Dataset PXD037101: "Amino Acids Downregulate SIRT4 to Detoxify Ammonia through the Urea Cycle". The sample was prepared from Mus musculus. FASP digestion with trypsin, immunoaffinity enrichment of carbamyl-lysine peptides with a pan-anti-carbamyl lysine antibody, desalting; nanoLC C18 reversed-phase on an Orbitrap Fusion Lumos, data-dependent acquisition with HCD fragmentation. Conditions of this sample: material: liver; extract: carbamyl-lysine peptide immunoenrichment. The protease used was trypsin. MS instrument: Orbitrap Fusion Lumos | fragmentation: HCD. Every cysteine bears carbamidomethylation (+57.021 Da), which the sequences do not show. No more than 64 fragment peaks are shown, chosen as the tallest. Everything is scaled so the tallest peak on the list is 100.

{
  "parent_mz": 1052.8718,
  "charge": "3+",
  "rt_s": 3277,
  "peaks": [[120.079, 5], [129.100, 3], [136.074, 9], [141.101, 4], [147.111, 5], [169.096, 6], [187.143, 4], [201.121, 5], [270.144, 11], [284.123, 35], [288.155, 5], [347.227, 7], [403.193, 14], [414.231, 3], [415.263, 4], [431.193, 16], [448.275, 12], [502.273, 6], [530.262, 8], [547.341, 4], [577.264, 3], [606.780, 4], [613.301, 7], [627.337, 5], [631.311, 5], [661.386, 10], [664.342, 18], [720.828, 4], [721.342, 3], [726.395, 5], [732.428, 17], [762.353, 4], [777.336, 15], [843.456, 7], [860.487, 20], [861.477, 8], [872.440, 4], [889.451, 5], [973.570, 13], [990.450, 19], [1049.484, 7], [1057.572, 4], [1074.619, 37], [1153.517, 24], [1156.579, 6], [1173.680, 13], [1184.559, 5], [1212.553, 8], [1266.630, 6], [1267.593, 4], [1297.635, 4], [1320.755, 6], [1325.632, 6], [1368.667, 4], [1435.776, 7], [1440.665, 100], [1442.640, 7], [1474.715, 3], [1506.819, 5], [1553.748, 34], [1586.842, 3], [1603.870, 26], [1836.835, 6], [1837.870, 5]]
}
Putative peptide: SSIYGRPGACYIDIPADFVTLQANVTSIK
Probability: 99%
Modifications: only the fixed ones
Elemental formula: C141H222N36O44S
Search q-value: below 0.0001
Measured neutral mass: 3155.594 Da
Peak assignments: 120.08 F immonium, 136.07 Y immonium, 141.10 int PA-CO, 147.11 y1+, 169.10 int PA, 201.12 int SI, 270.14 b3-H2O+, 284.12 int PAD, 288.16 b3+, 347.23 y3+, 431.19 int PADF, 448.28 y4+, 530.26 int PADFV, 547.34 y5+, 606.78 b11++, 631.31 int PADFVT, 661.39 y6+, 664.34 b6+, 720.83 b13++, 732.43 y7+, 843.46 y8-NH3+, 860.49 y8+, 872.44 b9-NH3+, 889.45 b9+, 973.57 y9+, 1049.48 b10+, 1057.57 y10-NH3+, 1074.62 y10+, 1173.68 y11+, 1184.56 a11+, 1212.55 b11+, 1297.64 a12+, 1320.76 y12+, 1325.63 b12+, 1435.78 y13+, 1440.67 b13+, 1506.82 y14+, 1553.75 b14+, 1586.84 y15-NH3+, 1603.87 y15+, 1836.84 b17+